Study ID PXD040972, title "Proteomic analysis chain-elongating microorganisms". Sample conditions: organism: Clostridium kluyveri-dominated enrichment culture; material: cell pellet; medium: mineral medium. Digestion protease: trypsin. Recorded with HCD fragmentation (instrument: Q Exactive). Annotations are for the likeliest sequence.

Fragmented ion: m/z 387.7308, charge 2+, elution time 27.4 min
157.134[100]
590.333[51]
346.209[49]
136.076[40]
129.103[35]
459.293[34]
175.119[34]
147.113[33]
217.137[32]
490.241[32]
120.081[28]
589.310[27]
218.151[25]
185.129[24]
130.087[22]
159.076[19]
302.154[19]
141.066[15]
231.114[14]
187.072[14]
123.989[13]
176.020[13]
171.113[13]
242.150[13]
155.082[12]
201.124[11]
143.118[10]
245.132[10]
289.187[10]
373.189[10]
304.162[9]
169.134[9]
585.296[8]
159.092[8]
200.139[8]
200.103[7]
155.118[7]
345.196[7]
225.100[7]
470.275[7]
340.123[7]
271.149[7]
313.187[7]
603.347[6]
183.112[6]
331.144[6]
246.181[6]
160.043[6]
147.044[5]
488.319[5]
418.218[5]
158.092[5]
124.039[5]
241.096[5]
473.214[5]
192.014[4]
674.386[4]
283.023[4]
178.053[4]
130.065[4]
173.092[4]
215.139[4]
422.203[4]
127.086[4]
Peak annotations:
147.113 y1
218.151 y2
289.187 y3
346.209 y4
459.293 y5
590.333 y6
185.129 b2
129.103 y1-H2O
130.087 y1-NH3
200.139 y2-H2O
201.124 y2-NH3
157.134 a2
200.103 int(GAA)
242.150 int(IGA)
302.154 int(MIG)
313.187 int(IGAA)
373.189 int(MIGA)
Best candidate: ALMIGAAK
Probability: 99%
Mods: none
Elemental formula: C34H63N9O9S
Calculated mass: 773.4469 Da
Explained intensity: 48%
Cleavages seen: 6 of 7
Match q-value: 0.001